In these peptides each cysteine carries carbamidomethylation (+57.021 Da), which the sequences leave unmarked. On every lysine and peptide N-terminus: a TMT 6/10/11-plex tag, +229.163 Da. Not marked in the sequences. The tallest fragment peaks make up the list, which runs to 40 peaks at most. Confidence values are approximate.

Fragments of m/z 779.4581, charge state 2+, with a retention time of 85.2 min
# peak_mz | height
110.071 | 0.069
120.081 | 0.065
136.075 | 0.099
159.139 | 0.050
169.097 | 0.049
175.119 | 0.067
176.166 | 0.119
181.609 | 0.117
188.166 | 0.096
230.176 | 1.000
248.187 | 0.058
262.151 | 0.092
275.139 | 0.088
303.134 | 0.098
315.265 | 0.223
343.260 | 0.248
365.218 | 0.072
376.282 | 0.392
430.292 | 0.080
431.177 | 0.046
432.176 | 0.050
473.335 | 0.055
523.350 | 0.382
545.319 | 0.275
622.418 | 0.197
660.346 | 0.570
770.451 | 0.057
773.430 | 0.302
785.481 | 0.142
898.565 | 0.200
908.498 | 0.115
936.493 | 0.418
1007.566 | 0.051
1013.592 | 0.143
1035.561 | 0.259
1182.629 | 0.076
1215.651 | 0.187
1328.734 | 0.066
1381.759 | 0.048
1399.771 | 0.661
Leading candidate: ISDDLYVFK
Confidence in the match: high
Other contenders: none close
Monoisotopic mass: 1556.8856 Da
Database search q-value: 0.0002
Protein match: Protein YgiW (ygiW, P0ADU6)
Position in protein: 71-79
Protein's organism: Escherichia coli
Neutral mass: 1556.902 Da
Stretches of unproven order: none
Peak labels:
y1: 376.282
y2: 523.350
y3: 622.418
y4: 785.481
y5: 898.565
y6: 1013.592
y8: 1215.651
b1: 343.260
b2: 430.292
b3: 545.319
b4: 660.346
b5: 773.430
b6: 936.493
b7: 1035.561
b8: 1182.629
a1: 315.265
a6: 908.498
a7: 1007.566
precursor-H2O^2+: 770.451
internal SDDL: 431.177
immonium F: 120.081
immonium Y: 136.075

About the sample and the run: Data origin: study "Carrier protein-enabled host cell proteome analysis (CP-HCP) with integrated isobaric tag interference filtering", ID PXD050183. The specimen is from Escherichia coli. Conditions of this sample: strain: DH5-alpha; material: cell lysate digest; medium: LB broth. Peptides were produced with trypsin as the protease. For these measurements the instrument was Orbitrap Fusion and fragmentation was done by HCD.